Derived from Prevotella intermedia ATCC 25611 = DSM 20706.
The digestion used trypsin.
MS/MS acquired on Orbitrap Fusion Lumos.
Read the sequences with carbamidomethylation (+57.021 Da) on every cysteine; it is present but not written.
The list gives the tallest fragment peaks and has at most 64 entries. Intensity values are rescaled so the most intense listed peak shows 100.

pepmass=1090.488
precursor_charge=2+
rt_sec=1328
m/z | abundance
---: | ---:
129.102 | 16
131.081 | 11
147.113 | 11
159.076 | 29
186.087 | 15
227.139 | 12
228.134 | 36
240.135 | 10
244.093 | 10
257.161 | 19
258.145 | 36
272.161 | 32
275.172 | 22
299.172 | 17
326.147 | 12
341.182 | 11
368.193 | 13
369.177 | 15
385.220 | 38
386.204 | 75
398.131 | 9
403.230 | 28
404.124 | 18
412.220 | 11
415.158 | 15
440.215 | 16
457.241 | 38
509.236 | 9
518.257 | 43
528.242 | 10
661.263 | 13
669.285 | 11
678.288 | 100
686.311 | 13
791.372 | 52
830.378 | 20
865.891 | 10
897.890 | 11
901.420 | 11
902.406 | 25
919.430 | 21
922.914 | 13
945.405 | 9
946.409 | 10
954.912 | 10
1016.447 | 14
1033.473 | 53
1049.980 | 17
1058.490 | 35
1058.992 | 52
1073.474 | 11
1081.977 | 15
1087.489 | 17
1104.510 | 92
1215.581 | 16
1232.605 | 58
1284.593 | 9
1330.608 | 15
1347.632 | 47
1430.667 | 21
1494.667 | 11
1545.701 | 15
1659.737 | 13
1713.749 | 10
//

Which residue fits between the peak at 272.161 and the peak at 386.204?
Observed difference: 114.043. Matching residue: asparagine (N). Residue mass: 114.043.

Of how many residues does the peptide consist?
Its length is 19 residues.

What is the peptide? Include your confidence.
#1 SALNANDM[Oxidation]N[Deamidated]KANQLCDQQK (prob. 0.98)

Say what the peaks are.
  129.102 y1-18
  131.081 a2
  147.113 y1
  159.076 b2
  186.087 int NA
  228.134 int LN
  244.093 int DQ
  257.161 y2-18
  258.145 y2-17
  272.161 b3
  275.172 y2
  299.172 int ALN
  368.193 b4-18
  369.177 b4-17
  385.220 y3-18
  386.204 b4
  403.230 y3
  404.124 int CDQ
  415.158 int NAND
  440.215 b5-17
  457.241 b5
  518.257 y4
  661.263 y5-17
  669.285 b7-17
  678.288 y5
  686.311 b7
  791.372 y6
  865.891 y15-64(2+)
  897.890 y15(2+)
  901.420 y7-18
  902.406 y7-17
  919.430 y7
  922.914 y16-64(2+)
  954.912 y16(2+)
  1016.447 y8-17
  1033.473 y8
  1058.490 precursor-64(2+)
  1058.992 precursor-64(2+) iso1
  1081.977 precursor-17(2+)
  1087.489 y9-17
  1104.510 y9
  1215.581 y10-17
  1232.605 y10
  1330.608 y11-17
  1347.632 y11
  1430.667 y12-64
  1494.667 y12
  1545.701 y13-64
  1659.737 y14-64
  1713.749 b16-64

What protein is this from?
MotA/TolQ/ExbB proton channel family protein (CLI71_07610, A0A0H5B5E1), residues 110 to 128 (shared; other genes: 1).